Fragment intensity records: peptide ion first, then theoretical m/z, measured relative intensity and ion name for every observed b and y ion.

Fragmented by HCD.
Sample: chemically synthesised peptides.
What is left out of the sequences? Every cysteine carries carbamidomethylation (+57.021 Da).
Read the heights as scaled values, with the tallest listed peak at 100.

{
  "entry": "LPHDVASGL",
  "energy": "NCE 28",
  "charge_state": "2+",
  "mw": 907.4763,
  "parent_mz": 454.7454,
  "mz": [132.102, 189.123, 211.144, 232.119, 276.155, 281.653, 317.171, 347.193, 348.203, 360.687, 389.198, 463.230, 561.288, 562.298, 633.336, 698.347, 720.367, 777.389, 795.400],
  "intensity": [90, 100, 4, 1, 27, 1, 1, 4, 8, 1, 6, 17, 1, 26, 43, 2, 26, 56, 7],
  "label": ["y1", "y2", "b2", "b4^2", "y3", "b5^2", "b6^2", "y4", "b3", "b7^2", "b8^2", "b4", "y6", "b5", "b6", "y7", "b7", "b8", "y8"]
}

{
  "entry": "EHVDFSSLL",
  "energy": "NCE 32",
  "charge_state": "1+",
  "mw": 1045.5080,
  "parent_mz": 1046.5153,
  "mz": [245.186, 267.109, 332.218, 366.177, 481.204, 628.273, 715.305, 802.337, 915.421, 917.473],
  "intensity": [1, 100, 1, 76, 51, 37, 19, 15, 13, 5],
  "label": ["y2", "b2", "y3", "b3", "b4", "b5", "b6", "b7", "b8", "y8"]
}

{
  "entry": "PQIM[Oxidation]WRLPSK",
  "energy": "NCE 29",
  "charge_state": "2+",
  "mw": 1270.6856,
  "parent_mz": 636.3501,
  "mz": [147.113, 226.119, 331.198, 339.203, 587.824, 600.383, 786.462, 828.419, 933.497, 1046.582],
  "intensity": [47, 100, 31, 16, 26, 16, 29, 10, 35, 50],
  "label": ["y1", "b2", "y3", "b3", "y9^2", "y5", "y6", "b6", "y7", "y8"]
}

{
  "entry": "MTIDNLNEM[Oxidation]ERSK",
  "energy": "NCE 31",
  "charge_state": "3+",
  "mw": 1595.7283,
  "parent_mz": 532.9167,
  "mz": [147.113, 233.095, 234.145, 390.246, 398.187, 455.208, 461.206, 511.750, 519.289, 568.772, 626.285, 666.324, 682.827, 733.351, 795.367, 909.409, 1022.494, 1136.536, 1251.563],
  "intensity": [7, 29, 4, 6, 1, 6, 2, 8, 6, 31, 75, 9, 100, 88, 12, 22, 5, 3, 9],
  "label": ["y1", "b2", "y2", "y3", "y6^2", "y7^2", "b4", "y8^2", "y4", "y9^2", "y10^2", "y5", "y11^2", "y12^2", "y6", "y7", "y8", "y9", "y10"]
}

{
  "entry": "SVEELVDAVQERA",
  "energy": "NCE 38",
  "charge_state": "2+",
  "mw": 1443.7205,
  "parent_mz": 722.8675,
  "mz": [187.108, 246.156, 316.150, 375.199, 445.193, 503.257, 558.277, 602.326, 673.363, 772.372, 788.390, 887.458, 1000.542, 1129.585, 1258.627],
  "intensity": [64, 17, 32, 11, 28, 26, 4, 32, 82, 1, 100, 81, 40, 23, 17],
  "label": ["b2", "y2", "b3", "y3", "b4", "y4", "b5", "y5", "y6", "b7", "y7", "y8", "y9", "y10", "y11"]
}

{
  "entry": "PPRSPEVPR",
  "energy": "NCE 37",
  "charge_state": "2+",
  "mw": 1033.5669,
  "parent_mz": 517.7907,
  "mz": [175.119, 195.113, 272.172, 299.171, 332.674, 342.687, 351.214, 371.240, 382.208, 420.738, 430.735, 438.246, 469.264, 500.283, 535.299, 597.336, 664.341, 684.367, 763.410, 840.469, 860.462, 937.521],
  "intensity": [54, 7, 29, 4, 17, 1, 18, 58, 9, 43, 3, 6, 73, 8, 3, 42, 100, 75, 54, 3, 10, 4],
  "label": ["y1", "b2", "y2", "y5^2", "b6^2", "y6^2", "b3", "y3", "b7^2", "y7^2", "b8^2", "b4", "y8^2", "y4", "b5", "y5", "b6", "y6", "b7", "y7", "b8", "y8"]
}

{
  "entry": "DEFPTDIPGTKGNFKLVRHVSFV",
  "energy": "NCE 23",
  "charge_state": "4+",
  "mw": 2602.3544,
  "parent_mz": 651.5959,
  "mz": [118.086, 245.077, 265.155, 392.145, 596.009, 672.046, 705.729, 738.079, 744.415, 787.102, 893.510, 950.052, 956.568, 1007.565, 1058.089],
  "intensity": [1, 32, 1, 8, 1, 1, 4, 100, 1, 30, 10, 1, 1, 1, 1],
  "label": ["y1", "b2", "y2", "b3", "y16^3", "y18^3", "y19^3", "y20^3", "y6", "y21^3", "y16^2", "y17^2", "y8", "y18^2", "y19^2"]
}

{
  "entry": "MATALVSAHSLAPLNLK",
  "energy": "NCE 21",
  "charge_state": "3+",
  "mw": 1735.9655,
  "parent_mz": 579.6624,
  "mz": [147.113, 203.085, 260.197, 292.692, 304.133, 328.211, 374.240, 375.170, 441.729, 485.245, 488.254, 496.798, 532.317, 541.787, 575.833, 577.305, 584.377, 587.322, 625.367, 655.414, 674.354, 681.909, 717.427, 739.395, 767.951, 795.937, 803.470, 855.530, 969.482, 992.589, 1082.566, 1150.658, 1153.603],
  "intensity": [1, 27, 1, 1, 7, 1, 1, 3, 1, 1, 4, 2, 2, 1, 13, 3, 6, 1, 27, 4, 1, 31, 28, 1, 100, 1, 39, 2, 1, 1, 1, 1, 1],
  "label": ["y1", "b2", "y2", "y5^2", "b3", "y6^2", "y3", "b4", "b9^2", "b10^2", "b5", "y9^2", "y10^2", "b11^2", "y11^2", "b12^2", "y5", "b6", "y12^2", "y6", "b7", "y13^2", "y14^2", "b15^2", "y15^2", "b16^2", "y16^2", "y8", "b10", "y9", "b11", "y11", "b12"]
}

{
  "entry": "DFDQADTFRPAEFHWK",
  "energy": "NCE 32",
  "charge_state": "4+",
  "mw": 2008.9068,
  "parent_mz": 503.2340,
  "mz": [147.113, 235.629, 263.103, 309.163, 333.192, 378.130, 406.545, 440.228, 457.730, 470.251, 478.570, 502.249, 506.188, 535.780, 548.738, 577.225, 583.278, 609.314, 617.319, 659.838, 717.352, 746.362, 752.870, 770.839, 816.900, 817.399, 874.413, 914.452, 1096.469],
  "intensity": [9, 3, 33, 8, 46, 8, 1, 6, 7, 12, 4, 2, 2, 17, 1, 1, 1, 42, 13, 66, 70, 4, 100, 1, 3, 7, 2, 12, 1],
  "label": ["y1", "y3^2", "b2", "y4^2", "y2", "b3", "y9^3", "y10^3", "y7^2", "y3", "y11^3", "y12^3", "b4", "y8^2", "b9^2", "b5", "y14^3", "y9^2", "y4", "y10^2", "y11^2", "y5", "y12^2", "b13^2", "y13^2", "y6", "y14^2", "y7", "b9"]
}

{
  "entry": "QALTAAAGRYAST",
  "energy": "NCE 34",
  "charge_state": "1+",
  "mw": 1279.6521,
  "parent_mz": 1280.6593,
  "mz": [200.103, 313.187, 414.235, 485.272, 556.309, 597.299, 627.346, 654.321, 725.358, 796.395, 840.469, 867.432, 968.480, 1003.532, 1074.569, 1161.601],
  "intensity": [44, 44, 19, 25, 34, 14, 20, 23, 29, 23, 100, 31, 22, 18, 20, 82],
  "label": ["b2", "b3", "b4", "b5", "b6", "y5", "b7", "y6", "y7", "y8", "b9", "y9", "y10", "b10", "b11", "b12"]
}

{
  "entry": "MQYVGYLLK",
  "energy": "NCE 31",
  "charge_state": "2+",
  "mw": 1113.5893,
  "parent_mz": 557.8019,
  "mz": [147.113, 260.106, 260.197, 346.721, 373.281, 423.170, 579.260, 593.366, 692.434, 742.323, 855.497, 983.556],
  "intensity": [10, 58, 14, 2, 13, 13, 1, 38, 32, 1, 100, 11],
  "label": ["y1", "b2", "y2", "y6^2", "y3", "b3", "b5", "y5", "y6", "b6", "y7", "y8"]
}